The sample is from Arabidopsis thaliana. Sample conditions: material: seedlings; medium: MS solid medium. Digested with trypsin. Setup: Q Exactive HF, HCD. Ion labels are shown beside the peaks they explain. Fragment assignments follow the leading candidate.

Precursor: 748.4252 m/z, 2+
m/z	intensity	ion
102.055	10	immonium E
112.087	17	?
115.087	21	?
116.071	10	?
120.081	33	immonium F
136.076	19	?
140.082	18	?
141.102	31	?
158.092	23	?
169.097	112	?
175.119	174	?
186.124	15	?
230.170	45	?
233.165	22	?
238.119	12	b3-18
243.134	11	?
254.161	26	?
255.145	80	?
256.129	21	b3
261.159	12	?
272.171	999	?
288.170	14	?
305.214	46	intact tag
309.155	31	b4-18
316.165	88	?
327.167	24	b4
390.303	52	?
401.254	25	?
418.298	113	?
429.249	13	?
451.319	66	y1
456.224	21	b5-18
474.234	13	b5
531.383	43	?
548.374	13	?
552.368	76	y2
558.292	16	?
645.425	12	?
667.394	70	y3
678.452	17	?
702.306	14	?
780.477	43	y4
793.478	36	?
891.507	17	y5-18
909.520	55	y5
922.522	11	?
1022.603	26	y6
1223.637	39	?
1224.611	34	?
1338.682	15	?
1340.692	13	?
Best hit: SAPAFIELDTK[+304.2071] [0.90]
PTMs: a TMTpro tag on K11 | Formula: C62[13C]7H111N13[15N]2O21 | Intensity explained: 20% | Backbone bonds with an ion: 8 of 10 | Protein match: ATP synthase subunit beta, chloroplastic (atpB, P19366) | Residues: 135-145 | Species: Arabidopsis thaliana | Measured neutral mass: 1494.836 Da